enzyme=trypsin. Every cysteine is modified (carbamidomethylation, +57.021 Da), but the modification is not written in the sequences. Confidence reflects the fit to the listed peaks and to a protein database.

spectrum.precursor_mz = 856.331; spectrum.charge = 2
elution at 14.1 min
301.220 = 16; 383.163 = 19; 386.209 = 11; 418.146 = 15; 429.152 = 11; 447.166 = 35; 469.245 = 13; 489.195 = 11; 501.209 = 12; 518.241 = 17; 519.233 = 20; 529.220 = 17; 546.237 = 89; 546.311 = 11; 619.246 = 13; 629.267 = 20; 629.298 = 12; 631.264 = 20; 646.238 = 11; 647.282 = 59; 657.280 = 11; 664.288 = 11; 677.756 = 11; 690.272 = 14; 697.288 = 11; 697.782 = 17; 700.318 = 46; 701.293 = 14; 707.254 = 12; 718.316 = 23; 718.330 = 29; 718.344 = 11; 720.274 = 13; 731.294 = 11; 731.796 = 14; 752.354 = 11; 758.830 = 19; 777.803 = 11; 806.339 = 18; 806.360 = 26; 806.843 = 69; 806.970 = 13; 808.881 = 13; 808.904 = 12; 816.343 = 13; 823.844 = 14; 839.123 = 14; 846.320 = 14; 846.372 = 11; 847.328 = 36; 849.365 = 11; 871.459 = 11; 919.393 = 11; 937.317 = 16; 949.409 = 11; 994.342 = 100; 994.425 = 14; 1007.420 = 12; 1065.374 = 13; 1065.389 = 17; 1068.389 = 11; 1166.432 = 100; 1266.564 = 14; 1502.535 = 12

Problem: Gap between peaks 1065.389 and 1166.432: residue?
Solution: A gap of 101.043 fits threonine (T), residue mass 101.048.

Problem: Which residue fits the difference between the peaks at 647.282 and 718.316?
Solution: They sit 71.034 apart, and that matches alanine (A) (residue mass 71.037).

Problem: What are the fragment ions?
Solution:
* 418.146 = y2
* 937.317 = y7
* 994.342 = y8
* 1065.389 = y9
* 1166.432 = y10
* 697.288 = y12^2
* 447.166 = b4
* 546.237 = b5
* 647.282 = b6
* 718.316 = b7
* 919.393 = b10
* 429.152 = b4-H2O
* 629.267 = b6-H2O
* 700.318 = b7-H2O
* 701.293 = b7-NH3
* 518.241 = a5
* 847.328 = precursor-H2O^2

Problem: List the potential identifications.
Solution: SACQVTAGGSSQCY(ph)R (0.95)